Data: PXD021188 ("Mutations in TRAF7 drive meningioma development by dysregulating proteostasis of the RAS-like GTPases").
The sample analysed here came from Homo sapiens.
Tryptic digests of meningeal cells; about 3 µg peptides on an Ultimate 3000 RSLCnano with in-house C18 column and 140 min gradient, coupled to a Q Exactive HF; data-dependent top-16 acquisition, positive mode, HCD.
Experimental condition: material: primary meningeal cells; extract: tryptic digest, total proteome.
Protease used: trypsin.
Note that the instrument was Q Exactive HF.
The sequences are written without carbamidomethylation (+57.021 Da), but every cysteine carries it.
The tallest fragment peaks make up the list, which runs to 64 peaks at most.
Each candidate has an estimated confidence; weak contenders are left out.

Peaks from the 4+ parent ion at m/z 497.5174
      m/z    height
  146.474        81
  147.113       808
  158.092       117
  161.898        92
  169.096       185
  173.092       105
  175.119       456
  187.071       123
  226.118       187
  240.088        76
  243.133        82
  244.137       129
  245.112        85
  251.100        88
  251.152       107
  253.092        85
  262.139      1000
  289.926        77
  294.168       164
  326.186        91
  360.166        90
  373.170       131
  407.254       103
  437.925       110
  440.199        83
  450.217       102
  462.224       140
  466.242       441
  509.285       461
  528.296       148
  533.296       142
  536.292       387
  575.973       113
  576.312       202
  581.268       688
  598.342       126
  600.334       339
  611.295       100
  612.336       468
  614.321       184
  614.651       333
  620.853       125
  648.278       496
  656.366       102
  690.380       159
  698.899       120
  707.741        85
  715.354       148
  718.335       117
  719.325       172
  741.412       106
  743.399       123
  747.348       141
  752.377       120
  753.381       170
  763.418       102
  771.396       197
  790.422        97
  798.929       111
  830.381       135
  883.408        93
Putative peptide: SRGPPRPRPAPAVGEAEDK [0.99]
Mods: none | Theoretical neutral mass: 1986.0395 Da | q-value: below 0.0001 | Order taken from the database: S1-R2, G3-R6, P7-A12
Fragment ions: y1 at 147.113 | internal PA at 169.096 | internal GE at 187.071 | b2 at 244.137 | y2-NH3 at 245.112 | y2 at 262.139 | b6²⁺ at 326.186 | y3-H2O at 373.170 | y4 at 462.224 | b15³⁺ at 509.285 | b10-NH3²⁺ at 528.296 | b17³⁺ at 575.973 | b17³⁺ isotope at 576.312 | b12-NH3²⁺ at 612.336 | b18³⁺ at 614.321 | b18³⁺ isotope at 614.651 | b12²⁺ at 620.853 | y6 at 648.278 | b14-NH3²⁺ at 690.380 | b14²⁺ at 698.899 | y7 at 747.348 | b15²⁺ at 763.418 | b16-NH3²⁺ at 790.422 | b16²⁺ at 798.929